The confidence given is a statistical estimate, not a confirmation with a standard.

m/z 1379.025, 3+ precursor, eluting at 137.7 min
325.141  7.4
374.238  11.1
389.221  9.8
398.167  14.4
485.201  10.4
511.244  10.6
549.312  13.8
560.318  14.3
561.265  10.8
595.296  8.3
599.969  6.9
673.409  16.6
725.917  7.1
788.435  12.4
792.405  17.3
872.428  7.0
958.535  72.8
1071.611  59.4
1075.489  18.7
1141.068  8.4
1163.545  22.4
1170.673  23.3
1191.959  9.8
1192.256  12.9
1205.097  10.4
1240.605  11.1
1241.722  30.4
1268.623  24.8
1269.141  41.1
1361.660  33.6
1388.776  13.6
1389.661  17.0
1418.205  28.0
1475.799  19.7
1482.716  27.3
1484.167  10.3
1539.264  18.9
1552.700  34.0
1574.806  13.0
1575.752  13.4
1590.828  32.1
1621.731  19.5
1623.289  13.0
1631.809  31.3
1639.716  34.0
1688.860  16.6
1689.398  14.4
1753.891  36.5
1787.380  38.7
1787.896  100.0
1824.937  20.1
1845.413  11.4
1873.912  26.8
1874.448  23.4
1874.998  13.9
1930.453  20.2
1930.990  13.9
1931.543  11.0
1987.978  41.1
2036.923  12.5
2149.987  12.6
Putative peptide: FQLGDPTLN(deam)ALEIWGAEYQESNALLLRPSDQDFLNR
ID confidence: tentative, 50%
Also possible: FQLGDPTLNALEIWGAEYQESNALLLRPSDQDFLNR isolated at M+1 - speculative, 5%; something unlisted - tentative, 45%
The extra dalton could be deamidation or an isotope peak.
What each peak is, taking the likeliest candidate:
b3 389.221
y4 549.312
b5 561.265
y6 792.405
y22++ 1268.623
y23++ 1361.660
y24++ 1418.205
y25++ 1482.716
y26++ 1539.264
y27++ 1574.806
y28-H2O++ 1623.289
y29++ 1688.860
y31++ 1787.896
y32++ 1845.413
y33++ 1873.912
y34++ 1930.453

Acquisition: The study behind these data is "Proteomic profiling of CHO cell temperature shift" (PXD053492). The origin of the sample is Cricetulus griseus. Recorded for this sample: strain: CHO-K1 (monoclonal antibody producing); material: cells; medium: SFM-II; treatment: temperature shift to 31 °C. For digestion, trypsin was used. Tandem mass spectra were obtained on Orbitrap Eclipse by means of HCD fragmentation.